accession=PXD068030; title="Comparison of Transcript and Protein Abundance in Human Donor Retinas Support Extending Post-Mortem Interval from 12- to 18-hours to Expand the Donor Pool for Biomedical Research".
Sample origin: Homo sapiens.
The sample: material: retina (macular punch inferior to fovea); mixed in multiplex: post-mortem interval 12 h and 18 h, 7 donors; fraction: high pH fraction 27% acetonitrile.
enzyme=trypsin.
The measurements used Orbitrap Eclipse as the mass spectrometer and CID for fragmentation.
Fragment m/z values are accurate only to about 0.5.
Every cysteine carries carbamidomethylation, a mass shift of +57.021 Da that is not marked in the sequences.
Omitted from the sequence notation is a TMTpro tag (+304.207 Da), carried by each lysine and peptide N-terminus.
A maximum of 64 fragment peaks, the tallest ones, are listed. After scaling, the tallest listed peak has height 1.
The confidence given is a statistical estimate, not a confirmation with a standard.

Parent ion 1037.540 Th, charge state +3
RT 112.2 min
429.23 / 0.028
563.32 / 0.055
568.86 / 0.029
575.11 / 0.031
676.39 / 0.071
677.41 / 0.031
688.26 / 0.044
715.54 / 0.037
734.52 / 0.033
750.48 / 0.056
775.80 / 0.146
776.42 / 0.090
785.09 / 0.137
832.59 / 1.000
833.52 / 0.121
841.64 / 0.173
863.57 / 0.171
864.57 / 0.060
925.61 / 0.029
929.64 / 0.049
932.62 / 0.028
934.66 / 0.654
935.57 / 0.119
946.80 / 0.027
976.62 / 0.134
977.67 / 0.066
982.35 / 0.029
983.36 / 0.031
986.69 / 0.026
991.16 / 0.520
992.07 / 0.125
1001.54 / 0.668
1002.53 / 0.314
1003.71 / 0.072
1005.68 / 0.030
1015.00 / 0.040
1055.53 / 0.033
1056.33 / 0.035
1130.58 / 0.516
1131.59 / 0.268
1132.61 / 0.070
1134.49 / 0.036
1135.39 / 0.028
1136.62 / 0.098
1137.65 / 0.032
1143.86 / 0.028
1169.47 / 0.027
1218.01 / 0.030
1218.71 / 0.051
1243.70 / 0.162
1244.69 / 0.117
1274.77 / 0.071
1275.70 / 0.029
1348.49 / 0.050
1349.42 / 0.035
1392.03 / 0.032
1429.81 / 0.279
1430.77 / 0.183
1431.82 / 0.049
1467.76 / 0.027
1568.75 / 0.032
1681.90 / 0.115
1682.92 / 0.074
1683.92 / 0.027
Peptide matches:
  TTATAILCSDETIWLEPEVLFSGPR, near certain
Modifications: only the fixed ones | Chemical formula: C133[13C]7H221N31[15N]2O44S | Calculated mass: 3109.5966 Da | Cleavages seen: 12 of 24 | Species: Homo sapiens | Observed mass: 3109.598 Da | Termini: one end was not made by the enzyme | Order taken from the database: T1-A5, S9-E11, P17-V19, F21-R25
Peak labels:
* 563.32 = y(5)
* 676.39 = y(6)
* 1001.54 = y(9)
* 1130.58 = y(10)
* 1243.70 = y(11)
* 1429.81 = y(12)
* 715.54 = y(12)++
* 750.48 = b(5)
* 863.57 = b(6)
* 976.62 = b(7)
* 1136.62 = b(8)
* 1467.76 = b(11)
* 1568.75 = b(12)
* 785.09 = b(12)++
* 1681.90 = b(13)
* 841.64 = b(13)++
* 934.66 = b(14)++
* 991.16 = b(15)++
* 1055.53 = b(16)++
* 1274.77 = b(20)++
* 775.80 = b(12)-H2O++
* 832.59 = b(13)-H2O++
* 925.61 = b(14)-H2O++
* 677.41 = y(6) iso1
* 864.57 = b(6) iso1
* 977.67 = b(7) iso1
* 1002.53 = y(9) iso1
* 1131.59 = y(10) iso1
* 1137.65 = b(8) iso1
* 1244.69 = y(11) iso1
* 1430.77 = y(12) iso1
* 1682.92 = b(13) iso1